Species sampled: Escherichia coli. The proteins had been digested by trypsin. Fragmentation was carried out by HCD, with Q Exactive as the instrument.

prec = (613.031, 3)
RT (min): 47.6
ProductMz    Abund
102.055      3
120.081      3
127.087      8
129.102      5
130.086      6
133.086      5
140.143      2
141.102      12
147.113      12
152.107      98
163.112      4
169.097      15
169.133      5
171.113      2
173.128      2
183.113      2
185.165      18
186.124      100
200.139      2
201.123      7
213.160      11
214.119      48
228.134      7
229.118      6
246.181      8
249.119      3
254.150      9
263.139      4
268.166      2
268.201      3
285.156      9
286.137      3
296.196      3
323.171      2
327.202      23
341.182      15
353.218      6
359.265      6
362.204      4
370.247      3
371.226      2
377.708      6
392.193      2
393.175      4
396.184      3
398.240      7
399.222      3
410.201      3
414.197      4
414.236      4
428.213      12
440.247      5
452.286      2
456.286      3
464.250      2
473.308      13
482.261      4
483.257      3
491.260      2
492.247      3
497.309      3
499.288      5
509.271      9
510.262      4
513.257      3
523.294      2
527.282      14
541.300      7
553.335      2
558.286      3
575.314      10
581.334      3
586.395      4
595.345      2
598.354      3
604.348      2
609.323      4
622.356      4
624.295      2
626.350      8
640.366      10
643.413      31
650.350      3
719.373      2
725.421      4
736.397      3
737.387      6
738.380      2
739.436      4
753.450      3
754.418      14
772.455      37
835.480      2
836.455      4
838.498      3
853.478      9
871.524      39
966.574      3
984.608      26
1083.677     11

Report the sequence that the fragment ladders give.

From precursor m/z 613.031 and charge 3+, the neutral mass comes to 1836.071 Da.

Reading from the C-terminal end, the y series starts at water plus a proton (19.018):
y1 147.113: +128.095 = K
y2 246.181: +99.068 = V
y3 359.265: +113.084 = L/I
y4 473.308: +114.043 = N
y5 586.395: +113.087 = L/I
y6 643.413: +57.018 = G
y7 772.455: +129.042 = E
y8 871.524: +99.069 = V
y9 984.608: +113.084 = L/I
y10 1083.677: +99.069 = V
Mass difference, last y ion to MH+: 753.40 = a gap, not read here

b-ion series, N-terminus onward, starting at 1.007 (a proton):
b2 214.119: +213.112 = a mass that would fit G + R, or N + V
b3 327.202: +113.083 = L/I
b4 414.236: +87.034 = S
b6 558.286: +144.050 = a mass that would fit G + S
b ion 853.478: +295.192 = a gap, not read here

The complement of y 1083.677 lies 196.12 from b 558.286: a mass that would fit P + V

That gives [gap 213.112]LS[gap 144.050][gap 196.12]VLVEGLNLVK; these steps do not settle the rest. L is written for L/I.

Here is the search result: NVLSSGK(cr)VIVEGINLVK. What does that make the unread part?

213.112: NV, 213.111 by calculation
144.050: SG, 144.053 by calculation
196.12: K(cr), 196.121 by calculation
Whole peptide: calculated 1836.072 Da, measured 1836.071.

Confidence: confident
Fragment matches: 102.055 imm. E, 129.102 y1-H2O, 130.086 y1-NH3, 147.113 y1, 171.113 internal GI, 173.128 internal LS-CO, 183.113 internal LS-H2O, 185.165 internal VL-CO, 186.124 a2, 200.139 internal IN-CO, 201.123 internal LS, 213.160 internal VL, 214.119 b2, 228.134 internal IN, 229.118 internal VE, 246.181 y2, 254.150 internal GK(cr), 268.201 internal K(cr)V-CO, 285.156 internal GIN, 286.137 internal VEG, 296.196 internal K(cr)V, 323.171 internal SGK(cr)-H2O, 327.202 b3, 341.182 internal SGK(cr), 353.218 internal GK(cr)V, 359.265 y3, 377.708 b7^2, 398.240 internal GINL, 399.222 internal IVEG, 414.197 internal EGIN, 414.236 b4, 428.213 internal SSGK(cr), 440.247 internal SGK(cr)V, 456.286 y4-NH3, 473.308 y4, 483.257 b5-H2O, 558.286 b6, 586.395 y5, 626.350 b12^2, 643.413 y6, 736.397 b7-H2O, 737.387 b7-NH3, 772.455 y7, 836.455 b8-NH3, 853.478 b8, 871.524 y8, 984.608 y9, 1083.677 y10